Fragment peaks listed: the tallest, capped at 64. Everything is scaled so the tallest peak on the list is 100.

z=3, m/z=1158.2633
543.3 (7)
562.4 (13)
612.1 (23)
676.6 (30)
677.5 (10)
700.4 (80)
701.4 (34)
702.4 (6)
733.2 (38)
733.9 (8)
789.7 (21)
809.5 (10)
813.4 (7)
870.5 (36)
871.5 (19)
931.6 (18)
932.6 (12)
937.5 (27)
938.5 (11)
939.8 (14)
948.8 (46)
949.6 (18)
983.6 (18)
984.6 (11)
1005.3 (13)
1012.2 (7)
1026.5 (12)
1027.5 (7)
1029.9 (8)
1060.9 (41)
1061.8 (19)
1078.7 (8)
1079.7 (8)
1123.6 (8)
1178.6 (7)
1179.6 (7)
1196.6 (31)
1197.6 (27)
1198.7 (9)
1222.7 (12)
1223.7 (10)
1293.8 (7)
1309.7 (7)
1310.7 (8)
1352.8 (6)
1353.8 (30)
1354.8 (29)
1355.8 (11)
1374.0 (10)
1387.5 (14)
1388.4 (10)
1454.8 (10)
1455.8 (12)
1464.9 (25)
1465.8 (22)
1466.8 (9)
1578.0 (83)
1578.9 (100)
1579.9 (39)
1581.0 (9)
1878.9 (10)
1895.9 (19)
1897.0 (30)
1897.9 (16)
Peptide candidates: {"(tmtpro)-EEFVQWVELLPDTQTPSWLGLPNNAER": "99%"}
Elemental formula: C152[13C]7H239N37[15N]2O48 | Precursor error: +1.3 ppm | Explained intensity: 68% | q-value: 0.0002 | Organism: Homo sapiens | Measured neutral mass: 3471.768 Da
Fragment matches: 562.4 [b6²⁺], 612.1 [b7²⁺], 676.6 [b8²⁺], 700.4 [y6], 701.4 [y6 isotope], 733.2 [b9²⁺], 789.7 [b10²⁺], 809.5 [b4], 813.4 [y7], 870.5 [y8], 871.5 [y8 isotope], 937.5 [b5], 938.5 [b5 isotope], 948.8 [y17²⁺], 983.6 [y9], 984.6 [y9 isotope], 1005.3 [y18²⁺], 1060.9 [b15²⁺], 1123.6 [b6], 1222.7 [b7], 1223.7 [b7 isotope], 1353.8 [y12], 1354.8 [y12 isotope], 1387.5 [b21²⁺], 1454.8 [y13], 1455.8 [y25²⁺], 1464.9 [b9], 1465.8 [b9 isotope], 1578.0 [b10], 1578.9 [b10 isotope], 1878.9 [y17-NH3], 1895.9 [y17]

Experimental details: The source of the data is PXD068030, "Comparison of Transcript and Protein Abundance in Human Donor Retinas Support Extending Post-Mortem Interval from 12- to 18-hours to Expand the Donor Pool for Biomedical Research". Species of origin: Homo sapiens. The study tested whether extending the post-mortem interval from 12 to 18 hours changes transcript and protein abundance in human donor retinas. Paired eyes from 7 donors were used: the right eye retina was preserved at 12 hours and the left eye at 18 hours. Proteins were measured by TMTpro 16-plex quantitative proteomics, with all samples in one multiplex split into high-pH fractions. Recorded for this sample: material: retina (macular punch inferior to fovea); mixed in multiplex: post-mortem interval 12 h and 18 h, 7 donors; fraction: high pH fraction 29% acetonitrile. Protease: trypsin. The instrument in this experiment was Orbitrap Eclipse; ions were fragmented by CID. Fragment tolerance: 0.5 m/z.